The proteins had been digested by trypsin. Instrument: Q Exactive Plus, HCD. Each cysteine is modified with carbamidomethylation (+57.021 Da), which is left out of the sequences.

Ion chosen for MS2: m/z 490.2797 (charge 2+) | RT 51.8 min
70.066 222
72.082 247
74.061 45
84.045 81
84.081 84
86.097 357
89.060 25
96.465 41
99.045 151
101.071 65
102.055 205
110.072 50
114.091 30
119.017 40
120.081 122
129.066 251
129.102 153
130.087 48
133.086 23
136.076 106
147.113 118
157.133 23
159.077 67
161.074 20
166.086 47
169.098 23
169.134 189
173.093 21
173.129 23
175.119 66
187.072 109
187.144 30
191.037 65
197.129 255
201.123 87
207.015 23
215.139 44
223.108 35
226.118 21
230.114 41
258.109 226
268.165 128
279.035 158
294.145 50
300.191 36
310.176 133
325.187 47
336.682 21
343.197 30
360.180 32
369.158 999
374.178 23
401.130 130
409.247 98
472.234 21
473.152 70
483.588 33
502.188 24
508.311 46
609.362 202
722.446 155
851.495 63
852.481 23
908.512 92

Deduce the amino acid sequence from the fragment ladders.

The precursor at m/z 490.2797 with charge 2+ has a neutral mass of 978.545 Da.

y series from the C-terminal end, starting value H2O + H+ (19.018):
y1 147.113: +128.095 = K
y2 310.176: +163.063 = Y
y3 409.247: +99.071 = V
y4 508.311: +99.064 = V
y5 609.362: +101.051 = T
y6 722.446: +113.084 = L/I
y7 851.495: +129.049 = E
y8 908.512: +57.017 = G
Intact peptide (MH+) less the final y ion: 71.04 = A

b ladder, read from the N-terminal end, beginning with a proton (1.007):
b ion 129.066: +128.059 = possibly Q, or A + G
b ion 258.109: +129.043 = E
b ion 472.234: +214.125 = possibly L/I + T

AGEITVVYK is the matched peptide, and its calculated mass is 978.539 Da. Telling L from I takes more than these masses.

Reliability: 99%
Fragment assignments: 86.097 imm L/I | 129.066 b2+ | 72.082 imm V | 258.109 b3+ | 102.055 imm E | 609.362 y5+ | 722.446 y6+ | 129.102 y1-H2O+ | 310.176 y2+ | 147.113 y1+ | 136.076 imm Y | 409.247 y3+ | 908.512 y8+ | 84.081 imm K-NH3 | 84.045 imm E-H2O | 101.071 a2+ | 851.495 y7+ | 130.087 y1-NH3+ | 508.311 y4+ | 74.061 imm T | 230.114 a3+ | 300.191 internal-TVV | 472.234 b5+